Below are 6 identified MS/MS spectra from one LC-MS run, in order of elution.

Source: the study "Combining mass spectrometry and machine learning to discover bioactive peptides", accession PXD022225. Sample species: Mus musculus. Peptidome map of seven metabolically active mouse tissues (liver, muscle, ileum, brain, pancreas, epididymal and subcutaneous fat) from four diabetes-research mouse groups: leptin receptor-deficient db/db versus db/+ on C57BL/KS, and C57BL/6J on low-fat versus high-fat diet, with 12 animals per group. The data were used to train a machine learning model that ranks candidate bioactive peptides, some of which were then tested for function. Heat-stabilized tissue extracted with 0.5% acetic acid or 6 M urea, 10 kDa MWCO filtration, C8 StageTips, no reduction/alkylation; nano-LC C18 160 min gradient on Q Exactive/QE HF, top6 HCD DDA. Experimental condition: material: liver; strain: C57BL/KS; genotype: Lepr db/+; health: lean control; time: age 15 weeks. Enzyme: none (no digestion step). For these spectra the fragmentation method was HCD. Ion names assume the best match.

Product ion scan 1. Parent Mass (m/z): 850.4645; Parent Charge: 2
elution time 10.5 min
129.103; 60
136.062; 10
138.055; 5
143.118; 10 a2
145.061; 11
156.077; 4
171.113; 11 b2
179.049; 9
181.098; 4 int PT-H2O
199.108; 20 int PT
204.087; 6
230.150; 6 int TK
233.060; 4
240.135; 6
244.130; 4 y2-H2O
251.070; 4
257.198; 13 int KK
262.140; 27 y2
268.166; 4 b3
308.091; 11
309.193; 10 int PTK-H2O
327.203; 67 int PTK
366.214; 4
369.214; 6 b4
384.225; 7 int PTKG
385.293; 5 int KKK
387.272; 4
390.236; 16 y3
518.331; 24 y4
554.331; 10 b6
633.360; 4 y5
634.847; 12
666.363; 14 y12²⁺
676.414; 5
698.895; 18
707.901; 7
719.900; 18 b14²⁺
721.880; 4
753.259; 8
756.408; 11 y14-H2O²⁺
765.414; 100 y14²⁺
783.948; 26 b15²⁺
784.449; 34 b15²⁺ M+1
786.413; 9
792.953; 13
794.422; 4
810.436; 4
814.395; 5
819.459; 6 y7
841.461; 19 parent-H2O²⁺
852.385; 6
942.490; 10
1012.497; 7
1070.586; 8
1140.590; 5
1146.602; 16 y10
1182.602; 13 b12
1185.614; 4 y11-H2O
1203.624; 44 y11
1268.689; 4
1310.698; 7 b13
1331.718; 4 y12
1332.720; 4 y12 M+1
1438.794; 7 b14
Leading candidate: GLPTKGPTEVSDKKKD (secure)
Chemical formula: C73H126N20O26; Backbone bonds with an ion: 11 of 15; Observed mass: 1698.914 Da

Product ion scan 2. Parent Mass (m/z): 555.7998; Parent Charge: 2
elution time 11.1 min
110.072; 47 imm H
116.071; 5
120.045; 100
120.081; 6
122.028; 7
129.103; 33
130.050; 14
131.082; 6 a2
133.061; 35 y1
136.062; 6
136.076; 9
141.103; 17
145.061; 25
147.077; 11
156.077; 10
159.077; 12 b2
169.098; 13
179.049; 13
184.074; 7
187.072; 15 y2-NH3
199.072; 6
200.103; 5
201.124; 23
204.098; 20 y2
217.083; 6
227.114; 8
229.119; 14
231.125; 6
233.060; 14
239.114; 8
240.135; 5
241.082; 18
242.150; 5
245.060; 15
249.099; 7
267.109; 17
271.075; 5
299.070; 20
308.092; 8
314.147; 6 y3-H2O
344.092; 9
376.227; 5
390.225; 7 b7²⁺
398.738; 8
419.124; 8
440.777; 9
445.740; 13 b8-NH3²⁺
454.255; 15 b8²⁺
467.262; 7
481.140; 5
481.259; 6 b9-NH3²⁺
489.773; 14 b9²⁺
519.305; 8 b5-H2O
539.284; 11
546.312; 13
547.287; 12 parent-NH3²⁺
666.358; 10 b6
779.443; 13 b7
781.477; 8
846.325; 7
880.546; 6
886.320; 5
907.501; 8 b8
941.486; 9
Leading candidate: TGIKHELQAN (secure)
Chemical formula: C47H79N15O16; Backbone bonds with an ion: 5 of 9; Observed mass: 1109.585 Da

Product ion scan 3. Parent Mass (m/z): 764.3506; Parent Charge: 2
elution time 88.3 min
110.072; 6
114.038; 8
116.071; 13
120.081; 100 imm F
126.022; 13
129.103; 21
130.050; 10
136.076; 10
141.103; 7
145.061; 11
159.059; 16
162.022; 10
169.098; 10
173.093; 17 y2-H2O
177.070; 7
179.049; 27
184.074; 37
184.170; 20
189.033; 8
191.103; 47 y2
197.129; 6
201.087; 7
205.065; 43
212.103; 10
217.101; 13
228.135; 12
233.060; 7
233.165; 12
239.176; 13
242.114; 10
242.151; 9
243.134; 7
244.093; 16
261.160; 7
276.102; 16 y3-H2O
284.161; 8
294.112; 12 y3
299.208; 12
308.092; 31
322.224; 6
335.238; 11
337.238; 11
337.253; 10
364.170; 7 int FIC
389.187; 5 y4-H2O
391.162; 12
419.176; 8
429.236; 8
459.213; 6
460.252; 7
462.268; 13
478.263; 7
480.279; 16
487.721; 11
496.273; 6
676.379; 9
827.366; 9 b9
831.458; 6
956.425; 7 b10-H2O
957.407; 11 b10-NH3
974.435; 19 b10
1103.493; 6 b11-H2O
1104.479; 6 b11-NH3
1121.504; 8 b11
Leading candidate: AGPNTNGSQFFICTA (probable)
Chemical formula: C66H98N18O22S; Backbone bonds with an ion: 5 of 14; Observed mass: 1526.687 Da

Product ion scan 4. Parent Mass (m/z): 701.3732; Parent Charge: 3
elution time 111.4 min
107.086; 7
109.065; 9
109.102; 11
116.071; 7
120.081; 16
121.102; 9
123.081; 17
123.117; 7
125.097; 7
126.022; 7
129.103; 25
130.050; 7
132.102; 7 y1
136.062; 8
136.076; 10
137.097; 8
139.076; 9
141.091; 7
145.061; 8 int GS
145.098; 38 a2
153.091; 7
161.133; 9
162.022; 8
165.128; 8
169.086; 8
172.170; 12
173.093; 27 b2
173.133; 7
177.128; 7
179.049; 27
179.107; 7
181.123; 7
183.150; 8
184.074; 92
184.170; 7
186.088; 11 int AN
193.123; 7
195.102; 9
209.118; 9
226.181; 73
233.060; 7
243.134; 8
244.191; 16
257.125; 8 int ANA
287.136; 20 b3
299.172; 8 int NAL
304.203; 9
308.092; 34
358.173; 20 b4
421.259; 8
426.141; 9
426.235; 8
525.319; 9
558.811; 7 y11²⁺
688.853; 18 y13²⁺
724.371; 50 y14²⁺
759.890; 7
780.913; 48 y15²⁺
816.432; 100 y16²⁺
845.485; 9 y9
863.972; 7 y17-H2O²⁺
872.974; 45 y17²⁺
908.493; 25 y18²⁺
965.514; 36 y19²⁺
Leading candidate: TANALALAMERDGSSGGVIRL (secure)
Chemical formula: C87H152N28O30S; Backbone bonds with an ion: 10 of 20; Observed mass: 2101.098 Da

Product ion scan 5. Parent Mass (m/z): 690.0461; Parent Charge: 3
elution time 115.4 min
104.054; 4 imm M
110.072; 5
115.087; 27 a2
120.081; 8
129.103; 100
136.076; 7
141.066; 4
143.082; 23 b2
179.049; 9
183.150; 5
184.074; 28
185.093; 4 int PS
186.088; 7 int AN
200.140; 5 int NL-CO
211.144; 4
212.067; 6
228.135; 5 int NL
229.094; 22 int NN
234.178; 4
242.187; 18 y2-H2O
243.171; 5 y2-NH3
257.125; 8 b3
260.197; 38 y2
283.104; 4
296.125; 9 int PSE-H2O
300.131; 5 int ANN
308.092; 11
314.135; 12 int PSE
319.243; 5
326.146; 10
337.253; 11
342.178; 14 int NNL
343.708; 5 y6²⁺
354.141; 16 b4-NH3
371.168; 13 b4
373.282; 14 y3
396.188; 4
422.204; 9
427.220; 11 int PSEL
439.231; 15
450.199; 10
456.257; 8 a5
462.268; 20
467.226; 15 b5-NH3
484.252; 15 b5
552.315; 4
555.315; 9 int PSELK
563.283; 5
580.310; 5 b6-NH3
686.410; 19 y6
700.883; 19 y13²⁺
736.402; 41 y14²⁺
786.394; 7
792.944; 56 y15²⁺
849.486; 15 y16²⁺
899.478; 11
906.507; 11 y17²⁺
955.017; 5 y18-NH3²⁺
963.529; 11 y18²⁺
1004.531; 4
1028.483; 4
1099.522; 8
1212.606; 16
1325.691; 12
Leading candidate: AANNLLAGLRGEAMPSELKL (probable)
Chemical formula: C89H154N26O28S; Backbone bonds with an ion: 9 of 19; Observed mass: 2067.116 Da

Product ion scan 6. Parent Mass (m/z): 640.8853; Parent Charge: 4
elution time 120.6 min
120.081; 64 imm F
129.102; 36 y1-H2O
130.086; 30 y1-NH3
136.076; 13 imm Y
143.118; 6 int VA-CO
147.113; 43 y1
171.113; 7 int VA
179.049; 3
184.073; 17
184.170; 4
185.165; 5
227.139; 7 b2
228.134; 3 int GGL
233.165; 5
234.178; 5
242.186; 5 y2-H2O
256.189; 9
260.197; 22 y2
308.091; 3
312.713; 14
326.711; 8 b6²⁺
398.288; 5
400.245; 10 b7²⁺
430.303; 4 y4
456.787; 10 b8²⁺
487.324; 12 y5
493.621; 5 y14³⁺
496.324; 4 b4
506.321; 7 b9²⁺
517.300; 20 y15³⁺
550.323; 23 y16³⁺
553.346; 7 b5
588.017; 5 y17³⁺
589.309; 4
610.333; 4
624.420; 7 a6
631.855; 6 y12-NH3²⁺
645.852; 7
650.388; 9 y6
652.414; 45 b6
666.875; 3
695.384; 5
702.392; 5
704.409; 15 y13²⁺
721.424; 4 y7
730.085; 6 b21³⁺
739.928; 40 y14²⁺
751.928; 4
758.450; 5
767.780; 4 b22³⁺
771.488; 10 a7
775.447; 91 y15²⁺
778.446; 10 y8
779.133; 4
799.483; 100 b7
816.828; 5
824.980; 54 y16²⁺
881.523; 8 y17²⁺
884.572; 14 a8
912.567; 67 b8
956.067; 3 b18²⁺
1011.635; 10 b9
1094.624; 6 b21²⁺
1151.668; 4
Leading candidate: (ac)-ALLRGVFIVAAKRTPFGAYGGLLK (secure)
Chemical formula: C122H198N32O28; Backbone bonds with an ion: 17 of 23; Observed mass: 2559.512 Da